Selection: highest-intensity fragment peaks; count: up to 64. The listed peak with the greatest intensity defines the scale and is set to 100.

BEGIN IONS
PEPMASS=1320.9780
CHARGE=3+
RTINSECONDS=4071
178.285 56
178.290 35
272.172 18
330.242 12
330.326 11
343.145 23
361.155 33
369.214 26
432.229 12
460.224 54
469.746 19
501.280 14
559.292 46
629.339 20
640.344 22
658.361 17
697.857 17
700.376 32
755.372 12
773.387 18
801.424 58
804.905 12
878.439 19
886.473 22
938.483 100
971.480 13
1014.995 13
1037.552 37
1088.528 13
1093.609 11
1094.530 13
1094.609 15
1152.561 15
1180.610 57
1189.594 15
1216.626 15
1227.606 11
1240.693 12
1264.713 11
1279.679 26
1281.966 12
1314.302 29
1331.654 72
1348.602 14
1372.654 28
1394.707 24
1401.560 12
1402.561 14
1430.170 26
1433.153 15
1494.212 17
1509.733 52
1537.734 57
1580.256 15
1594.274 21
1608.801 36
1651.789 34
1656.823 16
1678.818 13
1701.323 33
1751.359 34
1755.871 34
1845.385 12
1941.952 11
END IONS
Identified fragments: none
Leading candidate: none found

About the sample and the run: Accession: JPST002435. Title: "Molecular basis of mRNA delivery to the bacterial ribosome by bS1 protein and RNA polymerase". Organism(s): Escherichia coli. The sample: fraction: peptide SEC fraction 5. The peptides come from proteins digested with trypsin. Setup: Orbitrap Fusion Lumos, HCD.